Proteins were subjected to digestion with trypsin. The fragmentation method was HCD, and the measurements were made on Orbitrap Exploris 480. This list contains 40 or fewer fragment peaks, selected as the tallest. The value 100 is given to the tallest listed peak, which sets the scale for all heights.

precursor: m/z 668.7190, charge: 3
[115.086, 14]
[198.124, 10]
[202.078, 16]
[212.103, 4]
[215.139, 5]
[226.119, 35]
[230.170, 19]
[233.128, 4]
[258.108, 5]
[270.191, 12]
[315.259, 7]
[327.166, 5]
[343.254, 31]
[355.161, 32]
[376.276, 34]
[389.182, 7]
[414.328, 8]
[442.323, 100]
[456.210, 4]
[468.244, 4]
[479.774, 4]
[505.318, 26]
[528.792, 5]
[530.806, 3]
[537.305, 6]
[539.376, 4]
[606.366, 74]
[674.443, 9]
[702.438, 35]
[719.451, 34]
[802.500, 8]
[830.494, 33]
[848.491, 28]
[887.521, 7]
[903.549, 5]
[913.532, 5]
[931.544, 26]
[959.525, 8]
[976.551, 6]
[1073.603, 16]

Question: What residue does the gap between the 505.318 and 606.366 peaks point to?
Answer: gap=101.048; residue=threonine (T); residue mass=101.048

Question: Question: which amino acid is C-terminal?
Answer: Lysine, symbol K.

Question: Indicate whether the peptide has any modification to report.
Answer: Yes, as follows: a TMT 6/10/11-plex tag on the N-terminus and a TMT 6/10/11-plex tag on K13.

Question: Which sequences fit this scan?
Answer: (+229.16)-LVPYQTPQEITEK(+229.16)
Estimated probability: 0.99

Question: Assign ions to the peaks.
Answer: 198.124 internal PQ-CO, 215.139 internal IT, 226.119 internal PQ, 230.170 tag ion, 258.108 internal QE, 315.259 a1, 327.166 internal QTP, 343.254 b1, 355.161 internal PQE, 376.276 y1, 389.182 internal PYQ, 414.328 a2, 442.323 b2, 456.210 internal TPQE, 468.244 internal PQEI, 479.774 y6-H2O^2, 505.318 y2, 528.792 y7-NH3^2, 537.305 y7^2, 539.376 b3, 606.366 y3, 674.443 a4, 702.438 b4, 719.451 y4, 802.500 a5, 830.494 b5, 848.491 y5, 903.549 a6, 913.532 b6-H2O, 931.544 b6, 959.525 y6-NH3, 976.551 y6, 1073.603 y7